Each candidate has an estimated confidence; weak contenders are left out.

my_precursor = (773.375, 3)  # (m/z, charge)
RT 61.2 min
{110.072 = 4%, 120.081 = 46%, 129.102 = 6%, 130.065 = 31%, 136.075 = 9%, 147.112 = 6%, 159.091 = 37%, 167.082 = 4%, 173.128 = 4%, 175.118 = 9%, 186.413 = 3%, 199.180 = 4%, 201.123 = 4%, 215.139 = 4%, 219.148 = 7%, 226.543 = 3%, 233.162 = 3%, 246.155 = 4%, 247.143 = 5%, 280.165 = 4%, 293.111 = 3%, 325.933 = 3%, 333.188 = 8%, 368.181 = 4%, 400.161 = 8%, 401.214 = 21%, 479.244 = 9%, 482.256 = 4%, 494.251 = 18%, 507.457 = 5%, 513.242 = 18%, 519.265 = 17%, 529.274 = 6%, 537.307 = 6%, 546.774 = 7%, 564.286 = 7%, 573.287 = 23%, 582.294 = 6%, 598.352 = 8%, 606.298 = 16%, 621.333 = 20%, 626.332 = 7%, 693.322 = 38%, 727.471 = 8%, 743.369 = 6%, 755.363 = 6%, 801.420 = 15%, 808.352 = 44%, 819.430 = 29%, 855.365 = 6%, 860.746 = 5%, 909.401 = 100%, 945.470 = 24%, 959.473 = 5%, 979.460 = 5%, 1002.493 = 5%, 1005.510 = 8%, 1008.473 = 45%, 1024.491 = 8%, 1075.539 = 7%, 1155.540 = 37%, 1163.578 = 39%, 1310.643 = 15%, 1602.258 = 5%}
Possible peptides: {"RIYTSPTWSAFVTDSSWSAR": "99%"}
Calculated monoisotopic mass: 2317.1127 Da
Cleavages seen: 14 of 19
Protein match: Galectin-3-binding protein (LGALS3BP, Q08380)
Protein positions: 407-426
Organism: Homo sapiens
Observed mass: 2317.103 Da
Residues whose order the peaks leave open: R1-S5, P6-T7
Assignments:
- y8, 909.401
- imm. F, 120.081
- y9, 1008.473
- y7, 808.352
- b10, 1163.578
- y6, 693.322
- y10, 1155.540
- imm. W, 159.091
- b7, 819.430
- b10-H2O(2+), 573.287
- b7-H2O(2+), 401.214
- b5, 621.333
- b8-H2O(2+), 494.251
- y4, 519.265
- y5, 606.298
- b7-H2O, 801.420
- b11, 1310.643
- imm. Y, 136.075
- y1, 175.118
- b8, 1005.510
- y3, 333.188
- internal FV-CO, 219.148
- b9(2+), 546.774
- b10(2+), 582.294
- internal FV, 247.143
- internal VT, 201.123
- internal VT-CO, 173.128
- y2, 246.155

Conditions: Material from Homo sapiens was analysed. Frag. method: HCD.